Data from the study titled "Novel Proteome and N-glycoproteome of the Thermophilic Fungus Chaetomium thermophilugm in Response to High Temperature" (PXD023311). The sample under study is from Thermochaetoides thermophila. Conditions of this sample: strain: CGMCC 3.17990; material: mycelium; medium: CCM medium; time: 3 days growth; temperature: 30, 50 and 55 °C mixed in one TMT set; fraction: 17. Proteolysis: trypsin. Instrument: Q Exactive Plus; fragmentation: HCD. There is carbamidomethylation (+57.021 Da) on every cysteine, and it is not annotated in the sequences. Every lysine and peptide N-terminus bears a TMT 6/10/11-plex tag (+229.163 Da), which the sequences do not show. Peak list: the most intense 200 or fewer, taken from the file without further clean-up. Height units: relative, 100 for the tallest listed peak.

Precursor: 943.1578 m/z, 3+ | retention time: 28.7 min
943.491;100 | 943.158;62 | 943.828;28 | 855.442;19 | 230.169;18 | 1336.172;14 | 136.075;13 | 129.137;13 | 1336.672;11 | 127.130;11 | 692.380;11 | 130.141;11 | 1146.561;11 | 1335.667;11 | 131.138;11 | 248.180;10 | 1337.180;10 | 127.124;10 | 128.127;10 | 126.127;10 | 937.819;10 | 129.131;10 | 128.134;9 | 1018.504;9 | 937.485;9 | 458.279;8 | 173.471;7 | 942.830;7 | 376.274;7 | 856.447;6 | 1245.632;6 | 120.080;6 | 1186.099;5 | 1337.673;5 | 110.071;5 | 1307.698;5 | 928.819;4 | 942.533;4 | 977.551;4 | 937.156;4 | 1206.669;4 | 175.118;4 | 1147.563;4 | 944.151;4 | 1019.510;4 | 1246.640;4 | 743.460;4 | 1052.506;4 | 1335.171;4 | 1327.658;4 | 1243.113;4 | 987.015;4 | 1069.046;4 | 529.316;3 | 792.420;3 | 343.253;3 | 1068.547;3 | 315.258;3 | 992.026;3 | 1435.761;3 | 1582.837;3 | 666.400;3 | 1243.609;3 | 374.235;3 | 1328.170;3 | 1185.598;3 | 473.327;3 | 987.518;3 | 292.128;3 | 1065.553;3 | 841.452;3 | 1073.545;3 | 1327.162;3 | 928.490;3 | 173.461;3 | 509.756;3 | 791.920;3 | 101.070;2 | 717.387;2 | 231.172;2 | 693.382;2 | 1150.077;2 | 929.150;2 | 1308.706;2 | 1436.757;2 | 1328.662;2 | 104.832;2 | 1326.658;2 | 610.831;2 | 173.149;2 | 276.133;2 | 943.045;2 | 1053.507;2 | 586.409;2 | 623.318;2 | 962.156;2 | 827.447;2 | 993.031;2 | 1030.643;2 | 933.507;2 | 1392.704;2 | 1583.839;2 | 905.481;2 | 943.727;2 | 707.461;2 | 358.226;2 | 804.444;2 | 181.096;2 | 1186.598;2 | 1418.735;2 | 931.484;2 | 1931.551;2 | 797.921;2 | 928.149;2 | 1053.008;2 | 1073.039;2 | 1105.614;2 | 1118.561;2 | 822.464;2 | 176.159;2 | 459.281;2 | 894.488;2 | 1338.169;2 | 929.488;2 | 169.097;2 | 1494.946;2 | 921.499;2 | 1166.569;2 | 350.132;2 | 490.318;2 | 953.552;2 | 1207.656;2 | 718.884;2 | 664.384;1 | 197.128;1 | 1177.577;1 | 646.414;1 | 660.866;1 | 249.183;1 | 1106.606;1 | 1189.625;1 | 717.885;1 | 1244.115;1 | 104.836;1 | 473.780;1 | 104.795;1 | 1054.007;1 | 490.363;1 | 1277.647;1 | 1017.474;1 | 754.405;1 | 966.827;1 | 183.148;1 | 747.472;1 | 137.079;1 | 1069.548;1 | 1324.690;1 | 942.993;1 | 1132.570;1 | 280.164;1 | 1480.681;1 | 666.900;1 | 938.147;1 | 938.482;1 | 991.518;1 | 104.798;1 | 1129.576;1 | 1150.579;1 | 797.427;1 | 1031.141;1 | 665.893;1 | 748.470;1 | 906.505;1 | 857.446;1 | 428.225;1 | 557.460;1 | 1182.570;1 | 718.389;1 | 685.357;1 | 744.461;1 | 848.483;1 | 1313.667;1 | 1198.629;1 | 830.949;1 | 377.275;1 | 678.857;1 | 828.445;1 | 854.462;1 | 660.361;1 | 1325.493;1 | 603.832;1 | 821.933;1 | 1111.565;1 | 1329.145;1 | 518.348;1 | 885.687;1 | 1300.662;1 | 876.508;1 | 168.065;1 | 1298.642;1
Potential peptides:
* IDAYYYQVFQTTQTETNKR (0.99)
Intensity explained: 66%
Backbone bonds with an ion: 17 of 18
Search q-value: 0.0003
Protein match: Pre-mRNA-processing factor 39 (CTHT_0054140, G0SBM8)
Position in protein: 236-254
Protein's organism: Chaetomium thermophilum
Observed mass: 2826.452 Da
Order not fixed by the main ion series: N17-K18
Assigned peaks: 101.070: immonium Q, 120.080: immonium F, 126.127: reporter, 127.124: reporter, 127.130: reporter, 128.127: reporter, 128.134: reporter, 129.131: reporter, 129.137: reporter, 130.141: reporter, 131.138: reporter, 136.075: immonium Y, 137.079: immonium Y+i, 175.118: y1, 230.169: tag ion, 231.172: tag ion+i, 276.133: int FQ, 292.128: int YQ, 315.258: a1, 343.253: b1, 350.132: int DAY, 374.235: y4^2, 458.279: b2, 459.281: b2+i, 529.316: b3, 603.832: y8^2, 646.414: y3, 664.384: a4, 692.380: b4, 693.382: b4+i, 747.472: y4, 748.470: y4+i, 791.920: y11^2, 792.420: y11^2+i, 827.447: a5, 828.445: a5+i, 841.452: y12^2, 855.442: b5, 856.447: b5+i, 857.446: b5+2i, 876.508: y5, 905.481: y13^2, 937.156: prec-18^3, 937.485: prec-17^3, 937.819: prec-17^3+i, 938.147: prec-17^3+2i, 938.482: prec-17^3+3i, 943.158: prec^3, 943.491: prec^3+i, 943.828: prec^3+2i, 977.551: y6, 987.015: y14^2, 987.518: y14^2+i, 1018.504: b6, 1019.510: b6+i, 1068.547: y15^2, 1069.046: y15^2+i, 1069.548: y15^2+2i, 1105.614: y7, 1118.561: a7, 1146.561: b7, 1147.563: b7+i, 1150.077: y16^2, 1150.579: y16^2+i, 1185.598: y17^2, 1186.099: y17^2+i, 1186.598: y17^2+2i, 1189.625: y8-17, 1206.669: y8, 1243.113: y18^2, 1243.609: y18^2+i, 1244.115: y18^2+2i, 1245.632: b8, 1246.640: b8+i, 1307.698: y9, 1308.706: y9+i, 1392.704: b9, 1418.735: y10-17, 1435.761: y10, 1436.757: y10+i, 1582.837: y11, 1583.839: y11+i